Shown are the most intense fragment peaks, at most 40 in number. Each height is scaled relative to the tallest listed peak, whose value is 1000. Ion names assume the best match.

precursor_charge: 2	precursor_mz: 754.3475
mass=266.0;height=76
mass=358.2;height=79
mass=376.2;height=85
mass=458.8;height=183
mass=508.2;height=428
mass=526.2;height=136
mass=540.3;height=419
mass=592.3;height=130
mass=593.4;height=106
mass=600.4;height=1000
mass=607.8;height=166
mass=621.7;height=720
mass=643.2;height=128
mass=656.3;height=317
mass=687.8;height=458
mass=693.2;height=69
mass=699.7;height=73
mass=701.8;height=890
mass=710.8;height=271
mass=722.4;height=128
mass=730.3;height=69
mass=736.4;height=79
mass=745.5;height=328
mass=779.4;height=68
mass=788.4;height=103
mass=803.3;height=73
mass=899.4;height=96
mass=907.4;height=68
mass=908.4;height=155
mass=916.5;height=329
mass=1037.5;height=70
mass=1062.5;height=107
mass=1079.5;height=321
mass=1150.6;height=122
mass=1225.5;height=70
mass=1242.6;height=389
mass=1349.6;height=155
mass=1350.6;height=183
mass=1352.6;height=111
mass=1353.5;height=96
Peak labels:
y2	266.0
y4	592.3
y7	908.4
b3	600.4
b5	788.4
b6	916.5
b6^2	458.8
b7	1079.5
b7^2	540.3
b8	1242.6
b9^2	701.8
b6-NH3	899.4
b7-NH3	1062.5
b8-NH3	1225.5
a1	358.2
precursor-H2O^2	745.5
Rank 1: [+229.1629]-RVDGMQYYC[+57.0215]S
Assignment confidence: very strong, 99%
Elemental formula: C61[13C]4H99N16[15N]O20S2; Calculated monoisotopic mass: 1506.6798 Da; Error: +0.4 ppm; Backbone bonds with an ion: 6 of 9; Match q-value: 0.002; Protein: Putative E3 ubiquitin-protein ligase UBR7 (UBR7, Q8N806); Position in protein: 416-425

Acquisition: The origin of the sample is Homo sapiens. Recorded for this sample: run type: fraction series; strain: Jurkat; material: cells; health: T-cell acute lymphoblastic leukemia cell line; time: 4 hours; tmt channels: vehicle (DMSO) x3, ALV1 1 µM, ALV2 1 µM; fraction: 6. The digestion used trypsin. Peptides were fragmented with CID and the spectra were recorded on Orbitrap Fusion Lumos. Fragments were measured at unit resolution, so match them within 0.5 m/z.